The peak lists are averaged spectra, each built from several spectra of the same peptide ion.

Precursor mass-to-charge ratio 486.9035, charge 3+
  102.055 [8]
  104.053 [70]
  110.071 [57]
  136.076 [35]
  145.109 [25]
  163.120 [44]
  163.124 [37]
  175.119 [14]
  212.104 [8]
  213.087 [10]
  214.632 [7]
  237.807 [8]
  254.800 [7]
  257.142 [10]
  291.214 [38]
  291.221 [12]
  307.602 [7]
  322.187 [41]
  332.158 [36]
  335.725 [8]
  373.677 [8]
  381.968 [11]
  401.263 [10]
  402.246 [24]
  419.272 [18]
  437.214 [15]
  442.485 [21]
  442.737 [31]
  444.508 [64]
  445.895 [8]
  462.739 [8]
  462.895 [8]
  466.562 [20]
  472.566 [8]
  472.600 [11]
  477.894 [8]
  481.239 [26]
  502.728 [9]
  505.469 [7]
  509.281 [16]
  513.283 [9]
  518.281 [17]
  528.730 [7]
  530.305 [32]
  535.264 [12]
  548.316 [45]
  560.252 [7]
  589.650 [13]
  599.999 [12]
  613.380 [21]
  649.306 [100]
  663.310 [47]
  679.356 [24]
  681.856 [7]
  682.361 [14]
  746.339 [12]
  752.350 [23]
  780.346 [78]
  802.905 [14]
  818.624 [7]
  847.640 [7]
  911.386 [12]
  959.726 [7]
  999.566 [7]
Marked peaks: 102.055 (E immonium); 104.053 (M immonium); 145.109 (cleaved tag); 291.214 (y1); 401.263 (y2-H2O); 402.246 (y2-NH3); 419.272 (y2); 530.305 (y3-H2O); 535.264 (b3); 548.316 (y3); 649.306 (b4); 679.356 (y4); 752.350 (a5); 780.346 (b5); 911.386 (b6)
Best hit: [iTRAQ4plex]-QDFNMMEQK[iTRAQ4plex]
Match probability: 99%
Alternatives: -
Modifications: an iTRAQ 4-plex tag on the N-terminus and an iTRAQ 4-plex tag on K9
Molecular formula: C56[13C]6H99N15[15N]2O19S2
Residues the ladder does not order: Q1-F3

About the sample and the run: Organism of origin: Plasmodium falciparum. How were the ions fragmented? By HCD.